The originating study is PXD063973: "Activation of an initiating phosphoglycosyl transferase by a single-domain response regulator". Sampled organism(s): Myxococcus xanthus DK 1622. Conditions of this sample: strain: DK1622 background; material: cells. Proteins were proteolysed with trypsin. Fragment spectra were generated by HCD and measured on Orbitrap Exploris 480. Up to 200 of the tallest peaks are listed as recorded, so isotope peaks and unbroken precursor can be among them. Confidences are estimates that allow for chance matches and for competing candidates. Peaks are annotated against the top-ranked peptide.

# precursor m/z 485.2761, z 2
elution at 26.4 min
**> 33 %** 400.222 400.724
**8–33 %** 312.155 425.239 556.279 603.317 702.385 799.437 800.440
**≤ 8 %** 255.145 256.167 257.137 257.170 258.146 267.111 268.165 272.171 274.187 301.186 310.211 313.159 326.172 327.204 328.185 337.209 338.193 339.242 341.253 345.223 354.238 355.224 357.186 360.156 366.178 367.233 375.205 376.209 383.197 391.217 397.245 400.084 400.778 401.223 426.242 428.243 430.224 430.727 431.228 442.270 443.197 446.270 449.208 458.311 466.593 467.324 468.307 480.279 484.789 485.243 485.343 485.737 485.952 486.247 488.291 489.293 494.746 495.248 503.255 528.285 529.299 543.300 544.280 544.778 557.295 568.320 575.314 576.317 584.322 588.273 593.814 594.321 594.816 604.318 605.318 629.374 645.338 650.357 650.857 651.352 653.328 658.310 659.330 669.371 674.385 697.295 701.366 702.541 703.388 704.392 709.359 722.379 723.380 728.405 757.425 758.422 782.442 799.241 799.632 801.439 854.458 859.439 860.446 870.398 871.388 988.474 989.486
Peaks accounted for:
- y3 +MPK, 375.205
- y4 +I, 488.291
- y5 +D, 603.317
- y6 +V, 702.385
- y7 +P, 799.437
- y7²⁺, 400.222
- b3 +GIP, 268.165
- b4 +V, 367.233
- y7-H2O²⁺, 391.217
- a4, 339.242
- int. IPV, 310.211
- int. PVD, 312.155
- int. VDI, 328.185
- int. DIM, 360.156
- int. IPVD, 425.239
- int. PVDIM, 556.279
- int. PVDIMP, 653.328
- int. PVD+i, 313.159
- y3+i, 376.209
- y7²⁺+i, 400.724
- y7²⁺+2i, 401.223
- int. IPVD+i, 426.242
- y4+i, 489.293
- y5+i, 604.318
- y5+2i, 605.318
- y6+i, 703.388
- y6+2i, 704.392
- y7+i, 800.440
- y7+2i, 801.439
Hits:
1. GIPVDIMPK, confident
PTMs: none
Molecular formula: C44H76N10O12S
Precursor error: +1.2 ppm
Matched intensity: 68%
Organism: Myxococcus xanthus
Stretches of unproven order: G1-I2, M7-K9